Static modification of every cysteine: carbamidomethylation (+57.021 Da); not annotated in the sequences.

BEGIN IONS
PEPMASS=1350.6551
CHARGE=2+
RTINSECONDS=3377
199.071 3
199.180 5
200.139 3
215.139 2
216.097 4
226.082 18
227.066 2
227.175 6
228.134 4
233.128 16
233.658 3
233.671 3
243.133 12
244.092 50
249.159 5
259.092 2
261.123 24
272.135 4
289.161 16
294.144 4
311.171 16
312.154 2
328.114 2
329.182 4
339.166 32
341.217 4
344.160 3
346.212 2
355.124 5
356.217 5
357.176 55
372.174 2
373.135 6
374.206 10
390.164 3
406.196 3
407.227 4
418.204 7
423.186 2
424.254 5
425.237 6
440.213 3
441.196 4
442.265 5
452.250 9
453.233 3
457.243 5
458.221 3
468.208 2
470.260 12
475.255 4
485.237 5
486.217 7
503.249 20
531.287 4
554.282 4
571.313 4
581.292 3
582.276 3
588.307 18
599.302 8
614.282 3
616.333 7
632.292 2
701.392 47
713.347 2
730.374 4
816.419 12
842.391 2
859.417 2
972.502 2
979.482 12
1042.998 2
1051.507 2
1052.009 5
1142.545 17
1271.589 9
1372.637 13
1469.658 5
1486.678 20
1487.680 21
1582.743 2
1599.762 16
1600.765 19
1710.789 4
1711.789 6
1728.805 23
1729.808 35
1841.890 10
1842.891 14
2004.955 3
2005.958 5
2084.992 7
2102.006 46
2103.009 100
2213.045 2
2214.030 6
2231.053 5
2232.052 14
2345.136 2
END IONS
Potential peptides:
1. ENLLEPYIELNTEYYDLGLENR: 0.99
PTMs: none
Elemental formula: C121H182N28O42
Calculated monoisotopic mass: 2699.2966 Da
Error: -0.4 ppm
Share of listed intensity explained: 88%
Backbone bonds with an ion: 19 of 21
Protein's organism: Acetivibrio thermocellus
Observed mass: 2699.296 Da
Order taken from the database: E1-N2, N21-R22
Ions assigned: y(2) +NR 289.161 | y(3) +E 418.204 | y(4) +L 531.287 | y(5) +G 588.307 | y(6) +L 701.392 | y(7) +D 816.419 | y(8) +Y 979.482 | y(9) +Y 1142.545 | y(10) +E 1271.589 | y(11) +T 1372.637 | y(12) +N 1486.678 | y(13) +L 1599.762 | y(14) +E 1728.805 | y(15) +I 1841.890 | y(16) +Y 2004.955 | y(17) +P 2102.006 | y(17)^2 1051.507 | y(18) +E 2231.053 | b(2) +EN 244.092 | b(3) +L 357.176 | b(4) +L 470.260 | b(5) +E 599.302 | b(7) +PY 859.417 | b(8) +I 972.502 | y(2)-NH3 272.135 | y(12)-NH3 1469.658 | y(13)-NH3 1582.743 | y(14)-H2O 1710.789 | y(14)-NH3 1711.789 | y(17)-NH3 2084.992 | y(17)-NH3^2 1042.998 | y(18)-H2O 2213.045 | y(18)-NH3 2214.030 | b(2)-H2O 226.082 | b(2)-NH3 227.066 | b(3)-H2O 339.166 | b(4)-H2O 452.250 | b(4)-NH3 453.233 | b(5)-H2O 581.292 | b(5)-NH3 582.276 | b(7)-NH3 842.391 | a(2) 216.097 | a(3) 329.182 | a(4) 442.265 | internal LL-CO 199.180 | internal NL-CO 200.139 | internal LE-CO 215.139 | internal LL 227.175 | internal NL 228.134 | internal PY-CO 233.128 | internal LE 243.133 | internal PY 261.123 | internal NLL 341.217 | internal LLE 356.217 | internal PYI 374.206 | internal EPY 390.164 | internal YIE 406.196 | internal ELNT 458.221 | internal LEPY 503.249 | internal PYIEL 616.333 | internal PYIELN 730.374 | y(17)^2 13C 1052.009 | y(12) 13C 1487.680 | y(13) 13C 1600.765 | y(14) 13C 1729.808 | y(15) 13C 1842.891 | y(16) 13C 2005.958 | y(17) 13C 2103.009 | y(18) 13C 2232.052

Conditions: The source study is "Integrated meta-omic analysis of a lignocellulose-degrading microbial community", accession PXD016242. Conditions of this sample: organism: SEM1b microbial consortium (Ruminiclostridium thermocellum, Coprothermobacter proteolyticus, Methanothermobacter thermautotrophicus and others); material: cells from culture; medium: spruce cellulose medium; time: 18 h. enzyme=trypsin. Acquisition: HCD on Q Exactive.